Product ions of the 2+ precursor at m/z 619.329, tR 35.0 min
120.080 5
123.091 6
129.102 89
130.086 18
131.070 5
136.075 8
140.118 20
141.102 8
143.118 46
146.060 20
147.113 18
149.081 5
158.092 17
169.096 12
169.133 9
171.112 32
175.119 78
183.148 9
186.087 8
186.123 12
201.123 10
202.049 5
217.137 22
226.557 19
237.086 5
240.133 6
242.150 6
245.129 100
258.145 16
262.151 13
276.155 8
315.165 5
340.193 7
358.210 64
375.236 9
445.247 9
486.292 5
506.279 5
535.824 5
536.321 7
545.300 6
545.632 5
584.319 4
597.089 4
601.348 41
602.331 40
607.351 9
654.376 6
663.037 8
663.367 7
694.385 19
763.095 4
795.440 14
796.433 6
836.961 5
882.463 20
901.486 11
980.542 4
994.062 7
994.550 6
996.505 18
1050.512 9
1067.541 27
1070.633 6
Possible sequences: {"AVANSTSATFLR": "99%"}
Formula: C53H88N16O18; Explained intensity: 30%; Backbone bonds with an ion: 8 of 11; Precursor neutral mass: 1236.643 Da; Stretches of unproven order: A1-V2, T9-L11
Peaks accounted for:
175.119	y1
536.321	y4
607.351	y5
694.385	y6
795.440	y7
882.463	y8
996.505	y9
1067.541	y10
171.112	b2
242.150	b3
158.092	y1-NH3
1050.512	y10-NH3
143.118	a2
120.080	F immonium

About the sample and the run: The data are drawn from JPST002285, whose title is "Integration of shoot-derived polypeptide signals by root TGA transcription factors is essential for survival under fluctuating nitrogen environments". Source organism: Arabidopsis thaliana. Proteolysis: trypsin. Fragmentation by HCD; spectra measured on Orbitrap Exploris 480.